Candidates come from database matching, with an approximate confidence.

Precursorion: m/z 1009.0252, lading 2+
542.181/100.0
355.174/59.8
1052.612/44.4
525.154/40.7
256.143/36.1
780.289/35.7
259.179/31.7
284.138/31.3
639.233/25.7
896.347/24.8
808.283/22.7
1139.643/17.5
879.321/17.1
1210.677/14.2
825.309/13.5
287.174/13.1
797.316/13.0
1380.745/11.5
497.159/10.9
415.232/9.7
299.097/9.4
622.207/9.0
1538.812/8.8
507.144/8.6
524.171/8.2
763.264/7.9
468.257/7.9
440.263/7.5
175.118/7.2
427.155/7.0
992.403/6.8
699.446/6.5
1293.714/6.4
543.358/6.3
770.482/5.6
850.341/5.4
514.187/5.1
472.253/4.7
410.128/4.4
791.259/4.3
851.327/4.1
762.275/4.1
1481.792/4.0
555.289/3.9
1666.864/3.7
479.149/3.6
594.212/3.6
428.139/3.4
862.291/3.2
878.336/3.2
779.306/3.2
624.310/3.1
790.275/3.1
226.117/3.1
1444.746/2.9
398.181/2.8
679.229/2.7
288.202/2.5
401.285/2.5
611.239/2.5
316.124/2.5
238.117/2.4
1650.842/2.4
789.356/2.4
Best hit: [Delta:H(2)C(2)]-FLQGTSM[Oxidation]ASPNAAGVAALIR [good, 90%]
Mods: an acetaldehyde adduct on the N-terminus and oxidation on M7 | Monoisotopic mass: 2016.0462 Da | Error: -5.2 ppm | Explained intensity: 26% | Bonds covered: 13 of 19 | Source protein: Peptidase families S8 and S53, subtilisin, kexin, sedolisin (Fjoh_1190, A5FKP7) | Observed mass: 2016.036 Da | Residues whose order the peaks leave open: F1-L2, S6-M7, P10-A12, G14-V15
Ions assigned:
1052.61	y11
259.18	a2
1139.64	y12
1210.68	y13
287.17	b2
1380.75	y15-CH4SO
415.23	b3
1538.81	y17-CH4SO
175.12	y1
699.45	y7
1293.71	y14-CH4SO
543.36	y5
770.48	y8
472.25	b4
1481.79	y16-CH4SO
555.29	b5-H2O
1444.75	y15
288.20	y2
401.29	y3
789.36	b7-H2O

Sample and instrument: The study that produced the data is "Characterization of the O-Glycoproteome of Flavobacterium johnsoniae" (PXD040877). This one is from Flavobacterium johnsoniae UW101. Sample conditions: strain: UW101; material: soluble fraction; extract: SDS-PAGE gel bands, trypsin digest. The peptides come from proteins digested with trypsin. MS instrument: Orbitrap Fusion Lumos.